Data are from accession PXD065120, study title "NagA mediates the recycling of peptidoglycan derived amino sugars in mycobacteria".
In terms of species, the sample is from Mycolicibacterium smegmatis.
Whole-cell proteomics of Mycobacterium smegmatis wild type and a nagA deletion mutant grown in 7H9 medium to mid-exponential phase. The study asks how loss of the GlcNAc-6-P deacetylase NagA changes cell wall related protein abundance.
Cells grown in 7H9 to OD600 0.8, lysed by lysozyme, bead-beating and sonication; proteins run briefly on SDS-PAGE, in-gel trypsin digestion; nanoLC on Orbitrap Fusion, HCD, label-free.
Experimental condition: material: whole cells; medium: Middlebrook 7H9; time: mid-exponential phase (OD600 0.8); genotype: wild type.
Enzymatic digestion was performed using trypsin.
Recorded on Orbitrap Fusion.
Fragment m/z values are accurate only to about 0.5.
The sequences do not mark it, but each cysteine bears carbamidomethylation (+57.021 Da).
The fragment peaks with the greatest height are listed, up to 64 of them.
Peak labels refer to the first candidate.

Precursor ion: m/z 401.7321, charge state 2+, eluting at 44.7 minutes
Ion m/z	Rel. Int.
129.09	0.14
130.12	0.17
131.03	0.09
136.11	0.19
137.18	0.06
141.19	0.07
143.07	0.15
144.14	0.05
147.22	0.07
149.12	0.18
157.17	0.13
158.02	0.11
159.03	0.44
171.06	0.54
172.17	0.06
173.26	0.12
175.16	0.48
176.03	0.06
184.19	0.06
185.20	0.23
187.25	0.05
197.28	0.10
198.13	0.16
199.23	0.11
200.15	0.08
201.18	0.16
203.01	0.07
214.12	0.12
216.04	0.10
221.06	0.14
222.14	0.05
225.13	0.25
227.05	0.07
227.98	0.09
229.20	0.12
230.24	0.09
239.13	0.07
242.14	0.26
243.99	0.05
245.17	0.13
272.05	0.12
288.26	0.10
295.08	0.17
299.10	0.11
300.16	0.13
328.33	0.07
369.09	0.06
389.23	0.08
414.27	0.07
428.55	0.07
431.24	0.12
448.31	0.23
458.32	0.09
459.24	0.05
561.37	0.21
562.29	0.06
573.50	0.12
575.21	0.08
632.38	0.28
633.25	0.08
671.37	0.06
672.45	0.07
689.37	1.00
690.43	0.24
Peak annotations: 175.16 (y(1) +R); 448.31 (y(3) +WS); 561.37 (y(4) +L); 632.38 (y(5) +A); 689.37 (y(6) +G); 171.06 (b(2) +IG); 242.14 (b(3) +A); 157.17 (y(1)-H2O); 245.17 (y(2)-NH3); 431.24 (y(3)-NH3); 671.37 (y(6)-H2O); 672.45 (y(6)-NH3); 143.07 (a(2)); 214.12 (a(3)); 159.03 (imm W); 562.29 (y(4) isotope); 633.25 (y(5) isotope); 690.43 (y(6) isotope)
Proposed peptide: IGALWSR
Assignment confidence: high, 99%
Competing matches: none in contention
PTMs: none
Elemental formula: C37H59N11O9
Calculated monoisotopic mass: 801.4497 Da
Cleavages seen: 5 of 6
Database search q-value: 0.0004
Observed mass: 801.450 Da
Order not fixed by the main ion series: W5-S6